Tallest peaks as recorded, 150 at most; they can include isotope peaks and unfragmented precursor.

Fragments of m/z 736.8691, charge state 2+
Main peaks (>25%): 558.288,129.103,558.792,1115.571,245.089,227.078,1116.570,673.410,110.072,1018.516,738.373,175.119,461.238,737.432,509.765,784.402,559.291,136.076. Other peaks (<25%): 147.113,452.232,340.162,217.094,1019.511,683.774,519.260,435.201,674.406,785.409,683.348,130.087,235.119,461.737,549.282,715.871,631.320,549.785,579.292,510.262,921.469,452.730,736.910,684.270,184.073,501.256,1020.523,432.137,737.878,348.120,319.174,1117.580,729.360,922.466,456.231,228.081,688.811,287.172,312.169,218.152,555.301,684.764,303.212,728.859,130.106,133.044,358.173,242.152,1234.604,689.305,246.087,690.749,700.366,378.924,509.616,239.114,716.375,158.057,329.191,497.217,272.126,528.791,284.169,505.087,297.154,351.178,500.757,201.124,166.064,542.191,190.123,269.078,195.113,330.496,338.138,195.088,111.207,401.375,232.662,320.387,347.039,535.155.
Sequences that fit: {"(carb)-GGSLPPHTQVHGSR": "confident"}
Calculated monoisotopic mass: 1471.7280 Da; Precursor mass error: -3.0 ppm; Explained intensity: 62%; Protein match: Basement membrane-specific heparan sulfate proteoglycan core protein (HSPG2, P98160); Location: 2088-2101; Neutral mass: 1471.724 Da; Residues whose order the peaks leave open: G1-G2, G12-S13
Annotated peaks: 558.288 is y10++ | 558.792 is y10++ isotope | 1115.571 is y10 | 245.089 is b3 | 227.078 is b3-H2O | 1116.570 is y10 isotope | 110.072 is imm H | 1018.516 is y9 | 175.119 is y1 | 461.238 is y8++ | 509.765 is y9++ | 784.402 is y7 | 559.291 is y10++ 2nd isotope | 452.232 is y8-H2O++ | 340.162 is b4-H2O | 217.094 is a3 | 1019.511 is y9 isotope | 785.409 is y7 isotope | 683.348 is y6 | 235.119 is PH internal | 461.737 is y8++ isotope | 549.282 is y10-H2O++ | 549.785 is y10-H2O++ isotope | 510.262 is y9++ isotope | 921.469 is y8 | 452.730 is y8-H2O++ isotope | 501.256 is y9-NH3++ | 1020.523 is y9 2nd isotope | 319.174 is y3 | 1117.580 is y10 2nd isotope | 922.466 is y8 isotope | 456.231 is y4 | 228.081 is b3-H2O isotope | 555.301 is y5 | 358.173 is b4 | 239.114 is HT internal | 158.057 is b2 | 500.757 is y9-H2O++ | 201.124 is SL internal | 195.113 is PP internal | 195.088 is HG internal

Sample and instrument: Species: Homo sapiens. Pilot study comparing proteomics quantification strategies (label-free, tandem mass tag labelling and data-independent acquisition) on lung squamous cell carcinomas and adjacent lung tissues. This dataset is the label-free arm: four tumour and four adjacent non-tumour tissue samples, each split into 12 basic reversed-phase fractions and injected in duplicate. Experimental condition: material: lung tissue; clinical group: lung squamous cell carcinoma tumor; method: label-free LC-MS/MS, Q Exactive, basic reversed-phase fractionation; fraction: bRPLC fraction 06. The sample was digested using trypsin. These are HCD spectra.